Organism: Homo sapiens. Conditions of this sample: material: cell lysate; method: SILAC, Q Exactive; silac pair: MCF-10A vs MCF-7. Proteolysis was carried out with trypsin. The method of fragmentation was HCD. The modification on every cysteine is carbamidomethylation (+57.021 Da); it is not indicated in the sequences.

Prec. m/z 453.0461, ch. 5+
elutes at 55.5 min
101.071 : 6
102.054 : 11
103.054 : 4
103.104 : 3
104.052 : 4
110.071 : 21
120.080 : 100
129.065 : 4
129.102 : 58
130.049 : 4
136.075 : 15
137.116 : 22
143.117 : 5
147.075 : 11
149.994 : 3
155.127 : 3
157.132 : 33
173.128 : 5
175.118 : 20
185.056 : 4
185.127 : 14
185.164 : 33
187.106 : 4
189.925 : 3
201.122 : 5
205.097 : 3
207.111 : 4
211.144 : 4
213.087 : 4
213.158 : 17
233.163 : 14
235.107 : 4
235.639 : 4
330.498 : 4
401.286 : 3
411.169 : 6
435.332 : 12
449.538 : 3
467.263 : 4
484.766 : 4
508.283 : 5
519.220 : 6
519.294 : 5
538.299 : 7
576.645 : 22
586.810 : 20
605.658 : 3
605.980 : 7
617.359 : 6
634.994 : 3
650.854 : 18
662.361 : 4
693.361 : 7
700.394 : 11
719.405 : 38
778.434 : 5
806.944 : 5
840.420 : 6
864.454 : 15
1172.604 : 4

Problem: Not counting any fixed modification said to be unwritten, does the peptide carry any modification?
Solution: Yes, report deamidation on N6.

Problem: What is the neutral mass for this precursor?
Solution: Subtract 1.00728 from the m/z and multiply the result by 5: 2260.194 Da.

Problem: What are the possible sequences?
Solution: VLFSSN(deam)GGVVKGFKFFQKDR
Certainty: 0.99

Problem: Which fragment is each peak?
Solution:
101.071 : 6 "immonium Q"
102.054 : 11 "?"
103.054 : 4 "?"
103.104 : 3 "?"
104.052 : 4 "?"
110.071 : 21 "?"
120.080 : 100 "immonium F"
129.065 : 4 "?"
129.102 : 58 "?"
130.049 : 4 "?"
136.075 : 15 "?"
137.116 : 22 "?"
143.117 : 5 "?"
147.075 : 11 "?"
149.994 : 3 "?"
155.127 : 3 "?"
157.132 : 33 "?"
173.128 : 5 "?"
175.118 : 20 "y1"
185.056 : 4 "?"
185.127 : 14 "?"
185.164 : 33 "a2"
187.106 : 4 "?"
189.925 : 3 "?"
201.122 : 5 "?"
205.097 : 3 "internal-GF"
207.111 : 4 "internal-FS-CO"
211.144 : 4 "?"
213.087 : 4 "?"
213.158 : 17 "b2"
233.163 : 14 "?"
235.107 : 4 "internal-FS"
235.639 : 4 "?"
330.498 : 4 "?"
401.286 : 3 "?"
411.169 : 6 "?"
435.332 : 12 "?"
449.538 : 3 "?"
467.263 : 4 "y11+++"
484.766 : 4 "y7++"
508.283 : 5 "?"
519.220 : 6 "?"
519.294 : 5 "y13+++"
538.299 : 7 "y14+++"
576.645 : 22 "y15+++"
586.810 : 20 "y9++"
605.658 : 3 "y16+++"
605.980 : 7 "?"
617.359 : 6 "?"
634.994 : 3 "?"
650.854 : 18 "y10++"
662.361 : 4 "?"
693.361 : 7 "y5"
700.394 : 11 "y11++"
719.405 : 38 "?"
778.434 : 5 "y13++"
806.944 : 5 "y14++"
840.420 : 6 "y6"
864.454 : 15 "y15++"
1172.604 : 4 "y9"

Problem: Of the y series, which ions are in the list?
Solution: y1, y5, y6, y7, y9, y10, y11, y13, y14, y15 and y16.

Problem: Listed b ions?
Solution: b2.

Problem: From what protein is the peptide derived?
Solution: Polypyrimidine tract-binding protein 1 (PTBP1, P26599), residues 498 to 517.

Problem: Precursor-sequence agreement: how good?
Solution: Calc. m/z 453.0474, error -2.8 ppm.